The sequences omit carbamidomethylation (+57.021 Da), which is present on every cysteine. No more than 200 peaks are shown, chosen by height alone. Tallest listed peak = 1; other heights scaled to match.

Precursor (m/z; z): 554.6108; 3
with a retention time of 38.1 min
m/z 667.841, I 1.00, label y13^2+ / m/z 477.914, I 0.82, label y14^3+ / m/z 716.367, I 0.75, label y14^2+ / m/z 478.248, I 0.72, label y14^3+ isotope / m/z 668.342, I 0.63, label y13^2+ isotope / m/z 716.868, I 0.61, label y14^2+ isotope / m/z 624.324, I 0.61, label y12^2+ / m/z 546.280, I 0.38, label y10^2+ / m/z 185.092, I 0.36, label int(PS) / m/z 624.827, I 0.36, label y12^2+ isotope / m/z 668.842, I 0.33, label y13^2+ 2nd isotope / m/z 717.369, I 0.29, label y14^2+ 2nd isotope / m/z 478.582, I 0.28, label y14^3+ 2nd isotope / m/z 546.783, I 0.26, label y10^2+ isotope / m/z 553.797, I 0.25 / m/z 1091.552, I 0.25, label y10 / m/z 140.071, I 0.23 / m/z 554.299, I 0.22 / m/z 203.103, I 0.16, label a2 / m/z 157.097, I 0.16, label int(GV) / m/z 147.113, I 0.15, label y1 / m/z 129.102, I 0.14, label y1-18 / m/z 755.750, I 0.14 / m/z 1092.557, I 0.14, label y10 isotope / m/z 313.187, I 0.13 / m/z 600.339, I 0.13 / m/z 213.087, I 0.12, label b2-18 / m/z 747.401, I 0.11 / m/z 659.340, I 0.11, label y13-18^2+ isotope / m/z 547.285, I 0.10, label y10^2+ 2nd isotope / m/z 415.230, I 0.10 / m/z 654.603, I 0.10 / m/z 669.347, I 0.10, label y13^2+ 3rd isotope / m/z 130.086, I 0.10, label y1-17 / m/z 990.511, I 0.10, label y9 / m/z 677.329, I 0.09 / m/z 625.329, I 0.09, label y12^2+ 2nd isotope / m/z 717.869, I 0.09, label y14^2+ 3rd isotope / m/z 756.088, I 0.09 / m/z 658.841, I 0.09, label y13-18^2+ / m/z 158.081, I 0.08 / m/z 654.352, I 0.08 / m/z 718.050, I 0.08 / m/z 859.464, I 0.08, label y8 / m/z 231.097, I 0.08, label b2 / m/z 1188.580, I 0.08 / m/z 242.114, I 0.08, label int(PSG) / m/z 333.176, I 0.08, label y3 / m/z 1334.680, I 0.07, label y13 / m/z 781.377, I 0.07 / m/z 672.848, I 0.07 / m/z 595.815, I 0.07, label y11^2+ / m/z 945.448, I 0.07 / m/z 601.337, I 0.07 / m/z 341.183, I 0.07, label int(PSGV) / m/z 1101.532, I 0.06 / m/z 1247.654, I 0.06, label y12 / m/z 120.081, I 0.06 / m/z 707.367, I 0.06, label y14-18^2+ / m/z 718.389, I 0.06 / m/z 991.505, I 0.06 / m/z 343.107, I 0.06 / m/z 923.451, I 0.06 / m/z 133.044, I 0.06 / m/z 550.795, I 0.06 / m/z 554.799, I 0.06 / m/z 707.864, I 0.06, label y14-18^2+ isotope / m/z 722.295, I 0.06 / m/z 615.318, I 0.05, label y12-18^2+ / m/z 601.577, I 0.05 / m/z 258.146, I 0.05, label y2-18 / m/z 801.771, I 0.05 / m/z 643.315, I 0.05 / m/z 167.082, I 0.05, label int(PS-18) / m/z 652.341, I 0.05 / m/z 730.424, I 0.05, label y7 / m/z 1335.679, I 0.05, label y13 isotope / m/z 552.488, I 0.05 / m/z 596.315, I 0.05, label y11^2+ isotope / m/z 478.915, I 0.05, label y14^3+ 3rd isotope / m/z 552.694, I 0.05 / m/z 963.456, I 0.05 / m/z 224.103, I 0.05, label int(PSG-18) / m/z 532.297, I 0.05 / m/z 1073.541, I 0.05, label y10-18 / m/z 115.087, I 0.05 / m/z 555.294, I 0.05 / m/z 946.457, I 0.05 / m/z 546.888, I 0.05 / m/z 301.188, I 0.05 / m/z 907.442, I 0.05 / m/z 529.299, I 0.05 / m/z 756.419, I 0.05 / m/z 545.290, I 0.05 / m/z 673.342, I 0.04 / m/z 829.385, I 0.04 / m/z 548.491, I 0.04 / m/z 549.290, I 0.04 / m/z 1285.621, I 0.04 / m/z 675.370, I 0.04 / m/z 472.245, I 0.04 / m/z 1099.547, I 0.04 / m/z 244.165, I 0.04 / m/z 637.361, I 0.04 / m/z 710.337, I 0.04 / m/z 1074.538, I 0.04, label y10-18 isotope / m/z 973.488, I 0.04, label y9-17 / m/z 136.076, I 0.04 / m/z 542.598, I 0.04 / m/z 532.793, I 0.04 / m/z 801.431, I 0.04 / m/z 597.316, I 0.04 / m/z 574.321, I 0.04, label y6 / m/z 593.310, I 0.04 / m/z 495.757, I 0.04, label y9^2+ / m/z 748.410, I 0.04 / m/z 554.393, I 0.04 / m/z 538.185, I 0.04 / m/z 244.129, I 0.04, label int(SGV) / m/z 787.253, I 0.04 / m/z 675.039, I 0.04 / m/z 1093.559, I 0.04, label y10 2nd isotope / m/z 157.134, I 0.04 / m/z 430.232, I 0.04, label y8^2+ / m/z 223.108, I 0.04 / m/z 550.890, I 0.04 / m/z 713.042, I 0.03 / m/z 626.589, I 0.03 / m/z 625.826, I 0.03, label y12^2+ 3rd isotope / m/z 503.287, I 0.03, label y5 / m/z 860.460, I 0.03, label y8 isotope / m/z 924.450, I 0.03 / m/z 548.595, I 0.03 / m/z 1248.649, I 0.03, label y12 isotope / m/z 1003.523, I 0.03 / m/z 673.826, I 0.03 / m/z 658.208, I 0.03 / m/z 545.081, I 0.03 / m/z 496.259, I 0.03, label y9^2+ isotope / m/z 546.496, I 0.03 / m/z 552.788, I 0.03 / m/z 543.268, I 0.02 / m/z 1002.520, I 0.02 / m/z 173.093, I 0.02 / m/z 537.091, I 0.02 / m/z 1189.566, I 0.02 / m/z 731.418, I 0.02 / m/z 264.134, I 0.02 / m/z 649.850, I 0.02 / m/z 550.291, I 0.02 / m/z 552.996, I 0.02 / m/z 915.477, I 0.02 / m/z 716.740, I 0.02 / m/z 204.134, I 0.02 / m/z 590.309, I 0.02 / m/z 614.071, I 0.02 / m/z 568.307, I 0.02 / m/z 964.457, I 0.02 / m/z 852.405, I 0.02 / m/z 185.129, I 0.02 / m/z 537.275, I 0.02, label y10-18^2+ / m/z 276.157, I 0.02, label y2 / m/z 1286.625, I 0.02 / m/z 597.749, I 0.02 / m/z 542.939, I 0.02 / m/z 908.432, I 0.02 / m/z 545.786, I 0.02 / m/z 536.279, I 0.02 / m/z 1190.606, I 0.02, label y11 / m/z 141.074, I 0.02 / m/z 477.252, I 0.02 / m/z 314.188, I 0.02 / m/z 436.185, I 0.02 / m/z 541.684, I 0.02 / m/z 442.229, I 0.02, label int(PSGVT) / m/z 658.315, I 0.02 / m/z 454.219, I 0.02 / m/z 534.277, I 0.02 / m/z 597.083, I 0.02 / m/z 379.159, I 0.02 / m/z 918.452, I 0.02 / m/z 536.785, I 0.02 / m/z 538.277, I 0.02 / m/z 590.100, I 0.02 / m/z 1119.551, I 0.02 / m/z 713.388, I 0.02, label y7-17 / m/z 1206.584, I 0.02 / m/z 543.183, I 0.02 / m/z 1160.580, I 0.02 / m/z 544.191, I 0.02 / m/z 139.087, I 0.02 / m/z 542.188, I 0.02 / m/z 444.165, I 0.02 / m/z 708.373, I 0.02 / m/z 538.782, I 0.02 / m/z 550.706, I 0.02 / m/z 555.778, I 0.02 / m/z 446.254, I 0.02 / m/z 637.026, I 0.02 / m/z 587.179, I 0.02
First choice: ETPSGVTMERAGLGEK
Probability: 99%
Other possibilities: none close
Modifications: none | Calculated monoisotopic mass: 1660.8090 Da | Error: +0.9 ppm | Bonds covered: 13 of 15 | Protein: Zinc finger protein 317 (ZNF317, Q96PQ6) | Protein positions: 149-164 | Measured neutral mass: 1660.811 Da | Residues whose order the peaks leave open: E1-T2, G12-L13

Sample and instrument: Origin (species): Homo sapiens. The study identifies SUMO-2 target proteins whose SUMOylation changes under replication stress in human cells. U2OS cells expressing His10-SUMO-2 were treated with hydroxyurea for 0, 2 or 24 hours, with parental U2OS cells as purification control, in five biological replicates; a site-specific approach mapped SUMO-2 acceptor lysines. The peptides result from digestion with trypsin. Fragmentation = HCD.